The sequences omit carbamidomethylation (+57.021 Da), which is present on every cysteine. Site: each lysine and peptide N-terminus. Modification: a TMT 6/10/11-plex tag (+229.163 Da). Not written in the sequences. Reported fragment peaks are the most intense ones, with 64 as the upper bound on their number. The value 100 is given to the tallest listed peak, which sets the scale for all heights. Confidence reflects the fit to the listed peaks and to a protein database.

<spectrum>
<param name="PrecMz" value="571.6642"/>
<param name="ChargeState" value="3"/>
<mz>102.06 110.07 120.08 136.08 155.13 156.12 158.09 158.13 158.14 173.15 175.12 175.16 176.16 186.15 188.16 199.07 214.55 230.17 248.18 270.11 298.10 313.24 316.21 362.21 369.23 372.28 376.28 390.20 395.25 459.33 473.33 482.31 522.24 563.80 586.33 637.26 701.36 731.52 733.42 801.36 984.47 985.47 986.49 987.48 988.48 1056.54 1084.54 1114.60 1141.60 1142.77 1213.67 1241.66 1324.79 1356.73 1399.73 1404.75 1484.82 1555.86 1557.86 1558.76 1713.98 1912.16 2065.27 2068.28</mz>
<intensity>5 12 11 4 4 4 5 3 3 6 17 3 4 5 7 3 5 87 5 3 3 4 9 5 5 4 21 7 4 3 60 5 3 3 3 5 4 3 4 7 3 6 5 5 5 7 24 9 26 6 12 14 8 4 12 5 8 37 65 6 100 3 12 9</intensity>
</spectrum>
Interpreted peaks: 376.28 = y1+, 473.33 = y2+, 390.20 = b1+, 637.26 = b3+, 1141.60 = b5+, 362.21 = a1+, 522.24 = a2+, 120.08 = immonium F, 230.17 = tag ion
Likeliest peptide: CCSFKVPK (prob. 99%)
Molecular formula: C68[13C]12H132N15[15N]3O18S2
Calculated monoisotopic mass: 1711.9722 Da
Precursor mass error: -0.8 ppm
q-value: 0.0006
Organism: Homo sapiens
Measured neutral mass: 1711.971 Da

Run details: The sample analysed here came from Homo sapiens. Recorded for this sample: strain: iPSC line with NKX2-1 GFP and SFTPC tdTomato reporters; material: iPSC-derived alveolar epithelial type 2 cells; genotype: doxycycline-inducible KRAS G12D in AAVS1; extract: whole proteome; tmt mix: doxycycline vs vehicle. The enzyme used for digestion was trypsin. Data were collected on Q Exactive HF-X. Where isotope peaks gave a fragment's charge, it was converted to its singly charged m/z.